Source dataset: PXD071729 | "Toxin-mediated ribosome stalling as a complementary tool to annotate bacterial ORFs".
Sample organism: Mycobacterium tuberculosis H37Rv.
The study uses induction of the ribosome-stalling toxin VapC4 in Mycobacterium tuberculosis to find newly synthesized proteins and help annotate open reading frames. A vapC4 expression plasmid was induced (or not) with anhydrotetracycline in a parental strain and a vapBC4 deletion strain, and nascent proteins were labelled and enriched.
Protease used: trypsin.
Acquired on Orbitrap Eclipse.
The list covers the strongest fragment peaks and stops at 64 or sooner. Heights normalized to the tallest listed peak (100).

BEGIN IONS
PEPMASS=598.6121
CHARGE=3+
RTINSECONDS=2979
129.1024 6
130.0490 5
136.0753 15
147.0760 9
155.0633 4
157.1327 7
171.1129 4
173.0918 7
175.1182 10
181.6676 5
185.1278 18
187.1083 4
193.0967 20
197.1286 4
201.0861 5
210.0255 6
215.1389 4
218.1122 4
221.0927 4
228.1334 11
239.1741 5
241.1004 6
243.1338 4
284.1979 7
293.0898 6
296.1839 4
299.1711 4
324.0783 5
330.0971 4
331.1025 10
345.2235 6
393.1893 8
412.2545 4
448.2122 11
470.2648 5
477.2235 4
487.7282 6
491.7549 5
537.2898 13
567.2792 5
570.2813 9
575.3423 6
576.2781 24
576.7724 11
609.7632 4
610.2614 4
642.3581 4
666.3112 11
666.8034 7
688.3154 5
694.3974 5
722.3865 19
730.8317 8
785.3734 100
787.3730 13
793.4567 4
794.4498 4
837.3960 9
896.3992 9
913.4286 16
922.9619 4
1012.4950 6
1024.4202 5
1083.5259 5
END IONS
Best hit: GYLELDEHDGQPQHR
Match confidence: 99%
Could also be: n/a
Modifications: none
Elemental formula: C76H112N24O27
Error: +0.9 ppm
Explained intensity: 21%
Species: Mycobacterium tuberculosis
Fragment assignments:
136.0753	Imm-Y
175.1182	y1
193.0967	a2
221.0927	b2
487.7282	y8++
537.2898	y4
609.7632	y10++
610.2614	y10++ isotope
666.3112	y11++
730.8317	y12++
787.3730	y13++
837.3960	y7